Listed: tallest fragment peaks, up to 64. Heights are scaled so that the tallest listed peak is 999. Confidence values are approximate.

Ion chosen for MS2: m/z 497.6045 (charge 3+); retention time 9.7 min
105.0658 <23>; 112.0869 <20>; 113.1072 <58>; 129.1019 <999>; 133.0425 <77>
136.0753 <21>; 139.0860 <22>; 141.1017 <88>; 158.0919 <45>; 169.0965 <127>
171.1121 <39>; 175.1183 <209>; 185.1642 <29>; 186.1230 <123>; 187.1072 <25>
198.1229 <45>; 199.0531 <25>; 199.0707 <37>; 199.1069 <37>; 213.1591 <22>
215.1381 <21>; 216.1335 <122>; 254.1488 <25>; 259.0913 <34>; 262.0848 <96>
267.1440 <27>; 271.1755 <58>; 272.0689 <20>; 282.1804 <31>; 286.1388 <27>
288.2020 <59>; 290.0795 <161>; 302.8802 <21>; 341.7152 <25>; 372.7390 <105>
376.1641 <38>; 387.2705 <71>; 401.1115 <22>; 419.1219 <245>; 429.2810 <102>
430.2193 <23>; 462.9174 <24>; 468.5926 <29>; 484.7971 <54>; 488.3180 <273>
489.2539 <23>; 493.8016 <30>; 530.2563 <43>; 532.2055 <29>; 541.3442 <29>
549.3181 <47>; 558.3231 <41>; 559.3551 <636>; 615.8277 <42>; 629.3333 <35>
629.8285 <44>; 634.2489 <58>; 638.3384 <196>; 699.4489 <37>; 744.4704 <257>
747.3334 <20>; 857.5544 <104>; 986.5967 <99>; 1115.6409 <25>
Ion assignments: 112.0869 (imm R-NH3) | 133.0425 (imm C(cam)) | 158.0919 (y(1)-NH3) | 175.1183 (y(1)) | 185.1642 (internal VI-CO) | 198.1229 (b(2)-H2O) | 199.1069 (b(2)-NH3) | 213.1591 (internal VI) | 216.1335 (b(2)) | 259.0913 (internal EE) | 262.0848 (internal C[+57.0215]E-CO) | 271.1755 (y(2)-NH3) | 272.0689 (internal C[+57.0215]E-H2O) | 288.2020 (y(2)) | 290.0795 (internal C[+57.0215]E) | 372.7390 (y(6)++) | 376.1641 (b(3)) | 387.2705 (y(3)) | 401.1115 (internal C[+57.0215]EE-H2O) | 419.1219 (internal C[+57.0215]EE) | 429.2810 (y(7)++) | 468.5926 (y(11)+++) | 484.7971 (y(8)-H2O++) | 488.3180 (y(4)) | 493.8016 (y(8)++) | 532.2055 (internal C[+57.0215]EEI) | 541.3442 (y(5)-H2O) | 549.3181 (y(9)-H2O++) | 558.3231 (y(9)++) | 559.3551 (y(5)) | 629.3333 (y(10)-H2O++) | 629.8285 (y(10)-NH3++) | 634.2489 (b(5)) | 638.3384 (y(10)++) | 744.4704 (y(6)) | 747.3334 (b(6)) | 857.5544 (y(7)) | 986.5967 (y(8)) | 1115.6409 (y(9))
Candidates:
  SKC[+57.0215]EEIK[+57.0215]ATVIR: 90%
Precursor error: -0.4 ppm | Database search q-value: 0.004 | Order not fixed by the main ion series: none

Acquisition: The sample was taken from Mus musculus. Recorded for this sample: treatment: anti-MCCA antibody pull-down. Cleaved with trypsin. Data were collected with HCD fragmentation on Q Exactive.